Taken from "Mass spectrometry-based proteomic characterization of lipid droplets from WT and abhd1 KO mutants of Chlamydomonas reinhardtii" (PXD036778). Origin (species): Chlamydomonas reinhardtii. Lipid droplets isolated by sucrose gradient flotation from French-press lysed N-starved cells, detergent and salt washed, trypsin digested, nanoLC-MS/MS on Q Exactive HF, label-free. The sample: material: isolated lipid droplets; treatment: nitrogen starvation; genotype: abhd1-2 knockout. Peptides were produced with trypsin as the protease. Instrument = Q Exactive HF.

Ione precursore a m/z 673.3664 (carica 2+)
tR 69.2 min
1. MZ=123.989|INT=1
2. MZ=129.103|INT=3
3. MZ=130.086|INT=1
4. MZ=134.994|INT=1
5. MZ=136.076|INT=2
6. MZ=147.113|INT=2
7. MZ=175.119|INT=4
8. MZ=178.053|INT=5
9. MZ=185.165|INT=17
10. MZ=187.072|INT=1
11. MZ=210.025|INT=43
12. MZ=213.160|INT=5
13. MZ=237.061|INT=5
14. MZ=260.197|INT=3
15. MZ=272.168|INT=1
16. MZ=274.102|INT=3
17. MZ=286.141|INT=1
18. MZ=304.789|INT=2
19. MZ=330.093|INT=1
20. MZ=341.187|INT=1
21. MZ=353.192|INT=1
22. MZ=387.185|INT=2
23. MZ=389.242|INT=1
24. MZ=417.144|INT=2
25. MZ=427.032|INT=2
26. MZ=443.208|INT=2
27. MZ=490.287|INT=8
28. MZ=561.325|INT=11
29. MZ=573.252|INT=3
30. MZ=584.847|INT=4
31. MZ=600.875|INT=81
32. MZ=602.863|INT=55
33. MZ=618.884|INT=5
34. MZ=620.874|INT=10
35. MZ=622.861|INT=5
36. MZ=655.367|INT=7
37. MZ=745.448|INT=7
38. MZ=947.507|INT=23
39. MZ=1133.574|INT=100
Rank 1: IVGESDALATEIK
Confidence in the match: 99%
Other possibilities: none
Mods: none | Chemical formula: C58H100N14O22 | Calculated monoisotopic mass: 1344.7137 Da | Protein: Uncharacterized protein (CHLRE_09g390282v5, A0A2K3DE33) | Position in protein: 33-45 | Organism: Chlamydomonas reinhardtii | Observed mass: 1344.718 Da | Order not fixed by the main ion series: I1-V2, G3-E4, S5-D6, A7-L8
What each peak is:
  129.103 y1-H2O
  130.086 y1-NH3
  147.113 y1
  185.165 a2
  187.072 internal GE
  213.160 b2
  260.197 y2
  274.102 internal GES
  286.141 internal VGE
  389.242 y3
  490.287 y4
  561.325 y5
  745.448 y7
  947.507 y9
  1133.574 y11